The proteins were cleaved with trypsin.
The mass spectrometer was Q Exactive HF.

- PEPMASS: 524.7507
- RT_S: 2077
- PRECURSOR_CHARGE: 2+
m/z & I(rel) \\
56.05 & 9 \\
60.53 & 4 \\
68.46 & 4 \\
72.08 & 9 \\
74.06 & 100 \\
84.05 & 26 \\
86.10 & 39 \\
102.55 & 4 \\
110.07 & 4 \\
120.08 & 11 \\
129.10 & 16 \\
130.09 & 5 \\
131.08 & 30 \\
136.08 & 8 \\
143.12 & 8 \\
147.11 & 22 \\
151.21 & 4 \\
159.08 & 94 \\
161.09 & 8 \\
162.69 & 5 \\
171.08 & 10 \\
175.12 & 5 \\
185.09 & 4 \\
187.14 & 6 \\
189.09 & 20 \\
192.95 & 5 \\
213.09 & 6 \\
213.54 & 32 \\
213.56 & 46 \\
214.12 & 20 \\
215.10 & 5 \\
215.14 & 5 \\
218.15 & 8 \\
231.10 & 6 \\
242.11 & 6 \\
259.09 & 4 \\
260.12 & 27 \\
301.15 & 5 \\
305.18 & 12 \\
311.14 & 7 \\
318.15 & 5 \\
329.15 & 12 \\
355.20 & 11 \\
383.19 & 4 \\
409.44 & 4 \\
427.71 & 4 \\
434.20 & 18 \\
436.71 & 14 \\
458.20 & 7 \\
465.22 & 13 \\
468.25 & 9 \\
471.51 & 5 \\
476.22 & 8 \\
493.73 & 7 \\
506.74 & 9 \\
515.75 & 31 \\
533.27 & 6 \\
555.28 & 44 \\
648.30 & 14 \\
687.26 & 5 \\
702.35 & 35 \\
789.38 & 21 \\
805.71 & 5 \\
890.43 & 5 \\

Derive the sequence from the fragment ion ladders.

Precursor: m/z 524.7507; charge: 2+; neutral mass: 1047.487 Da.

y ladder, starting at 19.018 for water plus a proton, read from the C-terminus:
y1 147.11: +128.09 = K
y2 218.15: +71.04 = A
y3 305.18: +87.03 = S
y4 468.25: +163.07 = Y
y5 555.28: +87.03 = S
y6 702.35: +147.07 = F
y7 789.38: +87.03 = S
y8 890.43: +101.05 = T
The last y ion falls 158.06 short of MH+, which corresponds to a gap that may be A + S, or G + T (this step gives no order)

The b series goes from the N-terminus, and its starting value is a proton (1.007):
b2 159.08: +158.07 = a gap that may be A + S, or G + T (this step gives no order)
b3 260.12: +101.04 = T

These singly charged ions give only part of the sequence: [158.07]TSFSYSAK.

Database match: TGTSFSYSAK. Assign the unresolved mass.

TG weighs 158.069, for the gap of 158.07.
Whole peptide: calculated 1047.487 Da, measured 1047.487.

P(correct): 99%
Peak identities: a1 = 74.06 | imm F = 120.08 | y1-H2O = 129.10 | y1-NH3 = 130.09 | a2 = 131.08 | imm Y = 136.08 | y1 = 147.11 | b2 = 159.08 | internal TS-CO = 161.09 | internal TS-H2O = 171.08 | internal TS = 189.09 | y2 = 218.15 | b3-H2O = 242.11 | b3 = 260.12 | y3 = 305.18 | b4-H2O = 329.15 | y8-H2O 2+ = 436.71 | y9-H2O 2+ = 465.22 | y4 = 468.25 | b5-H2O = 476.22 | prec-H2O 2+ = 515.75 | y5 = 555.28 | y6 = 702.35 | y7 = 789.38 | y8 = 890.43